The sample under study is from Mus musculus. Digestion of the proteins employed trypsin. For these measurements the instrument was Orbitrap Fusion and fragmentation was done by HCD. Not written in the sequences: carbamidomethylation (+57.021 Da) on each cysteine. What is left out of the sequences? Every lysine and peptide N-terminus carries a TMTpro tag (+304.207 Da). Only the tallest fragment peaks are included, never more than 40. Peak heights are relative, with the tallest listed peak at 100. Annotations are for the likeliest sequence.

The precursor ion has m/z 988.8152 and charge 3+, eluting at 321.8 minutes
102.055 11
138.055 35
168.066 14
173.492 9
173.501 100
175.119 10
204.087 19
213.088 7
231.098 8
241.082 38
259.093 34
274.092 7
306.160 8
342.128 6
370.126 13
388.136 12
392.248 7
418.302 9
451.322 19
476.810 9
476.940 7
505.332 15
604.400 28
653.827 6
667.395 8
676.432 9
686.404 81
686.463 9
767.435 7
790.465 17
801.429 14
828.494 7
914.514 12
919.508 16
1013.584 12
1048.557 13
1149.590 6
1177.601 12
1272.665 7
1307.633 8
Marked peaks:
ion	m/z
y1	175.12
y2	306.16
y6	686.40
y7	801.43
y8	914.51
y9	1013.58
b1	392.25
b2	505.33
b3	604.40
b5	790.47
b6	919.51
b7	1048.56
b8	1177.60
int(EEE-18)	370.13
int(EEE)	388.14
Imm-E	102.06
Candidates:
- SLVGEEEEEEEEEEVLDPLGIMR 99%
Precursor error: +3.6 ppm; Explained intensity: 42%; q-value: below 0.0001; Source protein: HCLS1-binding protein 3 (Hs1bp3, Q3TC93); Position in protein: 191-213; Protein's organism: Mus musculus; Neutral mass: 2963.424 Da; Residues the ladder does not order: G4-E5, P18-I21